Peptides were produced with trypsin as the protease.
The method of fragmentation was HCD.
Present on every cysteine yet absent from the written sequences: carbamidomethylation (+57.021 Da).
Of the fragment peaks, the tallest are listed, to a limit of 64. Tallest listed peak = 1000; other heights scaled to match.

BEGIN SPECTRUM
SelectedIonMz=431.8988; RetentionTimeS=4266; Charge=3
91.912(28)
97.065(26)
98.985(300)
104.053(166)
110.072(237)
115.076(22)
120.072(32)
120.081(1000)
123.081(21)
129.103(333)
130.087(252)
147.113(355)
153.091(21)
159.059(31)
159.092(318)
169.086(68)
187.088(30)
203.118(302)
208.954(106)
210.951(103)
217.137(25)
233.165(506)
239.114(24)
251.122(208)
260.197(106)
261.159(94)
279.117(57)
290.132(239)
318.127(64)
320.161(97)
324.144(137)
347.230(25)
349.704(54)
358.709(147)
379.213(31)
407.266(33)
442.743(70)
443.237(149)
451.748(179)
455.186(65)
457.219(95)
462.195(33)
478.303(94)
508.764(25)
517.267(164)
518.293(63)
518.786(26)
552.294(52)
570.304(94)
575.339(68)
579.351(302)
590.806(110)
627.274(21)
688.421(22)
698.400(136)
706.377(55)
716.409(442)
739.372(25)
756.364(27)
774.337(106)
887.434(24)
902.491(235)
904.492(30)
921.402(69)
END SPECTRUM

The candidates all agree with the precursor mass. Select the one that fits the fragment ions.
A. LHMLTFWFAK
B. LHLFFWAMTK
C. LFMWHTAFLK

C - LFMWHTAFLK.

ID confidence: very high
Fragment matches:
imm(M): 104.053
imm(H): 110.072
imm(F): 120.081
y1-H2O: 129.103
y1-NH3: 130.087
y1: 147.113
imm(W): 159.092
a2: 233.165
HT internal: 239.114
FM-CO internal: 251.122
y2: 260.197
b2: 261.159
FM internal: 279.117
MW-CO internal: 290.132
MW internal: 318.127
TAF internal: 320.161
WH internal: 324.144
y6-H2O(2+): 349.704
y6(2+): 358.709
y3: 407.266
y7-H2O(2+): 442.743
y7-NH3(2+): 443.237
y7(2+): 451.748
MWH internal: 455.186
HTAF internal: 457.219
y4: 478.303
y8(2+): 517.267
y5: 579.351
y9(2+): 590.806
y6-H2O: 698.400
y6: 716.409
y7: 902.491